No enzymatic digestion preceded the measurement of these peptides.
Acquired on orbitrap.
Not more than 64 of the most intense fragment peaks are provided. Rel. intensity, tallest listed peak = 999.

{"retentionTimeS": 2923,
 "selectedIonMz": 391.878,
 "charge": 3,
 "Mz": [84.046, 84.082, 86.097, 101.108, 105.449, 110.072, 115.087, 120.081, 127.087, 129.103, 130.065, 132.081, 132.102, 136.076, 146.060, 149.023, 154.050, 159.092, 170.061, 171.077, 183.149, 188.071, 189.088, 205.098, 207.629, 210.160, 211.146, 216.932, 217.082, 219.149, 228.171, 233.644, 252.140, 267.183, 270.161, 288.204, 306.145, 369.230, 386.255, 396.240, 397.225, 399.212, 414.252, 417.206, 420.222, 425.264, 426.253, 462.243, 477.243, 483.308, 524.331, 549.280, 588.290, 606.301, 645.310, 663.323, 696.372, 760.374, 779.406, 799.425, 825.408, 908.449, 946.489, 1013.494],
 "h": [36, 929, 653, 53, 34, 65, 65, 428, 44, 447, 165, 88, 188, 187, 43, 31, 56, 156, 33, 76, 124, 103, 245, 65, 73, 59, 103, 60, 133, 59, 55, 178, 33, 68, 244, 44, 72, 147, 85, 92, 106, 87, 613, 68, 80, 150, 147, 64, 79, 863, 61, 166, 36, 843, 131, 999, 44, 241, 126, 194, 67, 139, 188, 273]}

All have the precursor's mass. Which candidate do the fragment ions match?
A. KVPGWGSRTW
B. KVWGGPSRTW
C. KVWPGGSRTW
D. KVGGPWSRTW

Choose C, KVWPGGSRTW. Ion matches (b and y): 6 for A, 8 for B, 10 for C and 5 for D.

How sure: 99%
Fragment ions:
663.323  y6
84.082  imm. K-NH3
606.301  y5
414.252  b3
760.374  y7
549.280  y4
159.092  imm. W
645.310  y6-H2O
397.225  b3-NH3
211.146  b2-NH3
396.240  b3-H2O
386.255  a3
207.629  b3++
306.145  y2
205.098  y1
462.243  y3
210.160  b2-H2O
228.171  b2
101.108  a1
588.290  y5-H2O